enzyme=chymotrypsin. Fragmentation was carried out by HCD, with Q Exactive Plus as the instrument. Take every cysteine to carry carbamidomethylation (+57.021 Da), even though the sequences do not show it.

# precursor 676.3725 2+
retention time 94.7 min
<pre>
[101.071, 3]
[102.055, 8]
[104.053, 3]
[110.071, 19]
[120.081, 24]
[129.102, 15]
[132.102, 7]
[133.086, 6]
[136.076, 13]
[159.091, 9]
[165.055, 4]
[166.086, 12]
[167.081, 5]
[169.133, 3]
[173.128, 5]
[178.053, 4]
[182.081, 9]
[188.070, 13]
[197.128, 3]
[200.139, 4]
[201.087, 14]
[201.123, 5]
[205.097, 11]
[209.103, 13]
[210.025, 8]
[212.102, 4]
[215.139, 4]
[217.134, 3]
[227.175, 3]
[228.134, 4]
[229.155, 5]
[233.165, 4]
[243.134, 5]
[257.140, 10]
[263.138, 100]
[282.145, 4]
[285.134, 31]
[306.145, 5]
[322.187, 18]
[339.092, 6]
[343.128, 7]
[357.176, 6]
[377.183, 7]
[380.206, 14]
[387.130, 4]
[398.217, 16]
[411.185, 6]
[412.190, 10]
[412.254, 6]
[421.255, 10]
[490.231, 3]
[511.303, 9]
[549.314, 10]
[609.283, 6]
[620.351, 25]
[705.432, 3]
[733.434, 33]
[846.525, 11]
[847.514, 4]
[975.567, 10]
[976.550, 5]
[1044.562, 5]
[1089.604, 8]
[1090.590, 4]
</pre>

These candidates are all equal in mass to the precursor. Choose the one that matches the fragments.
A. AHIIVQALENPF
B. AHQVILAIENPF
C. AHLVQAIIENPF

Option C. Compare the matched b and y ions: 9 for A, 9 for B and 12 for C.

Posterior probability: 99%
Fragment annotation: y1 +F = 166.086; y2 +P = 263.138; y3 +N = 377.183; b2 +AH = 209.103; b3 +L = 322.187; b4 +V = 421.255; b5 +Q = 549.314; b6 +A = 620.351; b7 +I = 733.434; b8 +I = 846.525; b9 +E = 975.567; b10 +N = 1089.604; internal-VQ-CO = 200.139; internal-NP = 212.102; internal-IE-CO = 215.139; internal-II = 227.175; internal-VQ = 228.134; internal-IE = 243.134; internal-IEN = 357.176; internal-LVQA = 412.254; imm(Q) = 101.071; imm(E) = 102.055; imm(H) = 110.071; imm(F) = 120.081